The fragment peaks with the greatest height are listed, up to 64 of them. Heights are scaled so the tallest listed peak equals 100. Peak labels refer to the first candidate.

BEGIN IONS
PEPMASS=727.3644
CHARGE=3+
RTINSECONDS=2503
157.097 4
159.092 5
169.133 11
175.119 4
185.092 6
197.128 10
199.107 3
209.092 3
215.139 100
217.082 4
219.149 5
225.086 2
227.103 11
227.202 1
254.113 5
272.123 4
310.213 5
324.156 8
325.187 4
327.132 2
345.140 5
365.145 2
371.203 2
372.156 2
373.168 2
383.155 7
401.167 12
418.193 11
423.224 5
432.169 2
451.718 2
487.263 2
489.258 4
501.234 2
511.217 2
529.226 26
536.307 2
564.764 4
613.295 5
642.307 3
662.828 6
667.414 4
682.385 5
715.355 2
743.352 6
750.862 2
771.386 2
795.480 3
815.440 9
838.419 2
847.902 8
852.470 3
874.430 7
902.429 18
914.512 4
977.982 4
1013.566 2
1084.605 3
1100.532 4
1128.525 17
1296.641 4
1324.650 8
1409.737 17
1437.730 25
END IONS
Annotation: y2 (215.139), y7 (743.352), b4 (489.258), b7 (771.386), b8 (902.429), b8(2+) (451.718), b10 (1128.525), b10(2+) (564.764), b11(2+) (613.295), b12 (1324.650), b12(2+) (662.828), b13 (1437.730), y2-H2O (197.128), y3-H2O (325.187), a8 (874.430), a10 (1100.532), a13 (1409.737), PS-CO internal (157.097), PS internal (185.092), PE-CO internal (199.107), PE-H2O internal (209.092), SE internal (217.082), PE internal (227.103), PSS-H2O internal (254.113), PSS internal (272.123), PVI internal (310.213), PEP internal (324.156), SEQ-H2O internal (327.132), SEQ internal (345.140), PSSE internal (401.167), PEPV internal (423.224), SSEQ internal (432.169), PSSEQ internal (529.226), PEPVI internal (536.307)
What it could be: {"FGQRPQGMPEPVIPSSEQPV": "fairly confident"}
Formula: C96H150N26O30S; Matched intensity: 75%; Cleavages seen: 8 of 19; Protein match: DUF8173 domain-containing protein (MXAN_3961, Q1D5D2); Order not fixed by the main ion series: F1-R4, P5-G7, P9-E10, P14-Q18, P19-V20

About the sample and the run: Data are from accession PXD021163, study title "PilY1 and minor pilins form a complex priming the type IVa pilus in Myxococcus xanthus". Sample species: Myxococcus xanthus DK 1622. Recorded for this sample: strain: DK1622 derivative. Protease for the digest: trypsin. Measured on Q Exactive.